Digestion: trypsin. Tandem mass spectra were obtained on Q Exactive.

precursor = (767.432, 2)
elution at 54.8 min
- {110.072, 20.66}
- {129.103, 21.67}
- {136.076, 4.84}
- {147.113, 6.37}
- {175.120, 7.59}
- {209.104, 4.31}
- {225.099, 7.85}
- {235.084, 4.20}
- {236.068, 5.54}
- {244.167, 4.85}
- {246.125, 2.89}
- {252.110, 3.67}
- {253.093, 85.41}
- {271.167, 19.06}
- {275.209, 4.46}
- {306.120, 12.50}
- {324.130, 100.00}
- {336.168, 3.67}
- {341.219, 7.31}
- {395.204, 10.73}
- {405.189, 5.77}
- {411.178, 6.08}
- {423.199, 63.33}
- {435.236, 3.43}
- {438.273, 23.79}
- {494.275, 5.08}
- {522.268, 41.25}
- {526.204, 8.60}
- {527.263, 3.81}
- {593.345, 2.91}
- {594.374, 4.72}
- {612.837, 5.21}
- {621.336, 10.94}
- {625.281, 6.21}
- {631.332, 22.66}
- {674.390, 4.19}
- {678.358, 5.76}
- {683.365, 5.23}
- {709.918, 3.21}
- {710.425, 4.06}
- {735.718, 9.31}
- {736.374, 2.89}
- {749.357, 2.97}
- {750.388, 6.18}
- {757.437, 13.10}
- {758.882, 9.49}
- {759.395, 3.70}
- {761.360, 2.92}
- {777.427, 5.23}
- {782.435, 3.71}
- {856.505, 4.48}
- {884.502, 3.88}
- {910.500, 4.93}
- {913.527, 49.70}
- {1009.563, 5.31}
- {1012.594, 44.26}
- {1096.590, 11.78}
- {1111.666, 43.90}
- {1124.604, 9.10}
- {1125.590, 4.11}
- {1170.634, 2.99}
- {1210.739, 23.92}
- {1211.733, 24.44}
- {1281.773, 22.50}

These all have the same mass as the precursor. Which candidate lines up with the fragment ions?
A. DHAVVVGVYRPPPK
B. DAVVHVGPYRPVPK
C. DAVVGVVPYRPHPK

A, peptide DHAVVVGVYRPPPK.

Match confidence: very high, 99%
Marked peaks: 147.11 (y1), 244.17 (y2), 341.22 (y3), 438.27 (y4), 594.37 (y5), 757.44 (y6), 856.51 (y7), 913.53 (y8), 1012.59 (y9), 1111.67 (y10), 1210.74 (y11), 1281.77 (y12), 709.92 (y13 2+), 253.09 (b2), 324.13 (b3), 423.20 (b4), 522.27 (b5), 621.34 (b6), 678.36 (b7), 777.43 (b8), 1096.59 (b10), 129.10 (y1-H2O), 235.08 (b2-H2O), 306.12 (b3-H2O), 405.19 (b4-H2O), 225.10 (a2), 395.20 (a4), 494.28 (a5), 593.35 (a6), 209.10 (HA internal), 110.07 (imm H), 136.08 (imm Y), 710.43 (y13 2+ 13C), 1211.73 (y11 13C)